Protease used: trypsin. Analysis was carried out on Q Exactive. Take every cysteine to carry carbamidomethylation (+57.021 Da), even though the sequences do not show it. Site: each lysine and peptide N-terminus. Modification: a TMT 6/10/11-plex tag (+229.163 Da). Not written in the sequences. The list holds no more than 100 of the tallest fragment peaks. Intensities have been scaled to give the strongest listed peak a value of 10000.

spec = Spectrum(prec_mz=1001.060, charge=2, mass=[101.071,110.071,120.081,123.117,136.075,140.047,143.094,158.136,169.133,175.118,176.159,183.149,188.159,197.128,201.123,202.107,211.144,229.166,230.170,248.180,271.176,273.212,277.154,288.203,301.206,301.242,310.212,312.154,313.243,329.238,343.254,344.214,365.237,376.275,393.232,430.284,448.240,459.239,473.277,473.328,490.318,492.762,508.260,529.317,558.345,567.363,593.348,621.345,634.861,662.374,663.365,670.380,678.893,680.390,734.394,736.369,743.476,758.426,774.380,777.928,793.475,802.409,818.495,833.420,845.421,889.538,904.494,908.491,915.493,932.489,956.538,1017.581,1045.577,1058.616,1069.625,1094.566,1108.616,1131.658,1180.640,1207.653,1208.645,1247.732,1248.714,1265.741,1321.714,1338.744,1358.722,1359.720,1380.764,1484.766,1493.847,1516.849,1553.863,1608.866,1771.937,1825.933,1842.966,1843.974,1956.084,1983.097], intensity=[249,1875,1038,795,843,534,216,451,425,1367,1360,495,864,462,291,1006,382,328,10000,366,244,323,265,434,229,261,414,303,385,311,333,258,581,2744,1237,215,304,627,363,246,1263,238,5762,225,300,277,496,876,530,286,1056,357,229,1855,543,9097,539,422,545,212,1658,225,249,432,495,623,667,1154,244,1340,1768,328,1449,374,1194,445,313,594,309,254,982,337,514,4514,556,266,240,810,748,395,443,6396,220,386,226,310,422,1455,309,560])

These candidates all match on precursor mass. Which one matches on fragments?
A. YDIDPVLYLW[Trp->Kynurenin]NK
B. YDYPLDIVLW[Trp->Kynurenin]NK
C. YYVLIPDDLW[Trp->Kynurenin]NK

(A)
Tally of matched b and y ions: 19 for A, 10 for B and 9 for C.

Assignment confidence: 90%
Marked peaks: immonium Y 136.08, internal PV-CO 169.13, internal PV 197.13, tag ion 230.17, internal LY 277.15, internal PVL 310.21, internal DPV 312.15, a1+ 365.24, y1+ 376.28, b1+ 393.23, internal PVLY 473.28, y2+ 490.32, b2+ 508.26, a3+ 593.35, b3+ 621.35, y3-NH3+ 663.37, y3+ 680.39, b4+ 736.37, y4+ 793.48, b5+ 833.42, a6+ 904.49, b6+ 932.49, y5+ 956.54, a7+ 1017.58, b7+ 1045.58, y6+ 1069.63, a8+ 1180.64, b8+ 1208.65, y8-NH3+ 1248.71, y8+ 1265.74, b9+ 1321.71, y9+ 1380.76, y10+ 1493.85, y11+ 1608.87